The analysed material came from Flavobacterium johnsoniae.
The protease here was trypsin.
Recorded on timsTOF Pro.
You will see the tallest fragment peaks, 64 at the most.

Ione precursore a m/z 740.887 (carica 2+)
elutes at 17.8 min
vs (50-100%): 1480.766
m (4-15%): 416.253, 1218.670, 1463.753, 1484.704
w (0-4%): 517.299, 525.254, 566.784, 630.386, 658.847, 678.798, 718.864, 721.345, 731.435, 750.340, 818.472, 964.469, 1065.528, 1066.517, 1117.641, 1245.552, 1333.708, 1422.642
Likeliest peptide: FDTNK[Carbamidomethyl]STLTPTAK
Probability correct: 75%
Runners-up: other - 25%
Neutral mass: 1479.759 Da
Fragment assignments: 416.253 is y4, 517.299 is y5, 630.386 is y6, 658.847 is y12-NH3(2+), 731.435 is y7, 750.340 is b6, 818.472 is y8, 964.469 is b8, 1065.528 is b9, 1117.641 is y10, 1218.670 is y11, 1333.708 is y12, 1480.766 is precursor